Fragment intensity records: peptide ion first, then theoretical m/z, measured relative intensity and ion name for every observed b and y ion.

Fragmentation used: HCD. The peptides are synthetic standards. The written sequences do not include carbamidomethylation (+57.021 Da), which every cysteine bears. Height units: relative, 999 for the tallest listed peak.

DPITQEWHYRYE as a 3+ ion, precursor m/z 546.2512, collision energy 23
148.060 40 y1
213.087 150 b2
326.171 110 b3
384.177 20 y5 2+
427.219 40 b4
467.225 10 y3
477.217 60 y6 2+
541.738 70 y7 2+
605.767 150 y8 2+
630.288 50 y4
656.291 999 y9 2+
684.320 20 b6
712.833 579 y10 2+
761.360 30 y11 2+
767.347 20 y5
953.426 10 y6

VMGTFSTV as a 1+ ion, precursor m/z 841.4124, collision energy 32
118.086 70 y1
219.134 460 y2
231.116 889 b2
288.138 999 b3
389.185 480 b4
536.254 180 b5
724.333 100 b7
742.344 170 y7

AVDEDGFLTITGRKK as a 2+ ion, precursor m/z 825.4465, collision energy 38
147.113 100 y1
171.113 400 b2
275.208 90 y2
286.140 400 b3
415.182 40 b4
431.309 40 y3
458.801 30 y8 2+
488.330 260 y4
530.209 50 b5
560.846 30 y10 2+
589.378 539 y5
702.462 410 y6
803.510 999 y7
916.594 719 y8
1063.662 180 y9
1120.684 639 y10
1235.711 260 y11
1364.753 100 y12
1479.780 200 y13

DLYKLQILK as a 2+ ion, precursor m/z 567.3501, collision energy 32
147.113 824 y1
229.118 579 b2
260.197 508 y2
371.763 140 y6 2+
373.281 175 y3
381.213 88 b6 2+
392.182 140 b3
437.755 18 b7 2+
453.295 859 y7 2+
501.340 245 y4
509.837 368 y8 2+
520.277 70 b4
614.424 911 y5
633.361 210 b5
742.519 911 y6
761.419 543 b6
874.503 491 b7
905.582 999 y7
987.587 140 b8

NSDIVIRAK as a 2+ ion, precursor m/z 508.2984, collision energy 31
147.113 80 y1
202.082 699 b2
317.109 420 b3
350.247 110 y6 2+
374.251 210 y3
407.761 150 y7 2+
430.193 170 b4
451.277 460 y8 2+
487.335 480 y4
586.404 999 y5
699.488 509 y6
798.447 60 b7
814.515 729 y7
901.547 150 y8

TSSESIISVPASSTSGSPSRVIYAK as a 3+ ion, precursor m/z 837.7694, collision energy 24
189.087 70 b2
218.150 20 y2
381.213 20 y3
405.162 60 b4
492.194 50 b5
605.278 100 b6
718.362 40 b7
720.378 20 y14 2+
755.897 10 y15 2+
804.423 869 y16 2+
853.957 260 y17 2+
897.473 799 y18 2+
933.552 20 y8
954.015 999 y19 2+
1010.557 190 y20 2+
1054.073 240 y21 2+
1118.595 40 y22 2+
1162.111 90 y23 2+
1607.839 30 y16